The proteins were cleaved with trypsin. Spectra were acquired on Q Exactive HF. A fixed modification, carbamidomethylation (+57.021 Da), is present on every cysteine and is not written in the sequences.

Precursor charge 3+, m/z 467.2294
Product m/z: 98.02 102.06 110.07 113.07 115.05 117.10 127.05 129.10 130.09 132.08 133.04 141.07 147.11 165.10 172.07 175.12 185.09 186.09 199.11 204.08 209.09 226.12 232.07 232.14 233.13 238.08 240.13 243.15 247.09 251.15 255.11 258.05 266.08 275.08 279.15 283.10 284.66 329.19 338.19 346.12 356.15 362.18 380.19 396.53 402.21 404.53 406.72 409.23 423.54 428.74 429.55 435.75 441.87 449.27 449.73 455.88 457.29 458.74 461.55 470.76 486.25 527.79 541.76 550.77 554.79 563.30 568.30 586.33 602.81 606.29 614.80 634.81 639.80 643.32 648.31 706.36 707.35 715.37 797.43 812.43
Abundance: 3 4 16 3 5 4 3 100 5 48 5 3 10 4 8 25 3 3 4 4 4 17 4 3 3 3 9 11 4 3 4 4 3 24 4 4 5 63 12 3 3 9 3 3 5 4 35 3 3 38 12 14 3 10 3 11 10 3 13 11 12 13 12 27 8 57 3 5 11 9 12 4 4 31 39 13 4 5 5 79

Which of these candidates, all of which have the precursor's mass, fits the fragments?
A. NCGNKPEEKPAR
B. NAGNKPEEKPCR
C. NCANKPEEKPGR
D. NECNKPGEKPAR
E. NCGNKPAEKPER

Choose C, NCANKPEEKPGR.

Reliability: confident, 99%
What each peak is: 175.12 y1, 232.14 y2, 329.19 y3, 165.10 y3 2+, 457.29 y4, 586.33 y5, 715.37 y6, 812.43 y7, 406.72 y7 2+, 470.76 y8 2+, 527.79 y9 2+, 563.30 y10 2+, 643.32 y11 2+, 275.08 b2, 346.12 b3, 284.66 y5-H2O 2+, 554.79 y10-NH3 2+, 634.81 y11-NH3 2+, 258.05 b2-NH3, 247.09 a2, 461.55 precursor-NH3 3+, 186.09 AN internal, 204.08 CA-CO internal, 232.07 CA internal, 243.15 NK internal, 356.15 PEE internal, 102.06 imm E, 133.04 imm C(cam)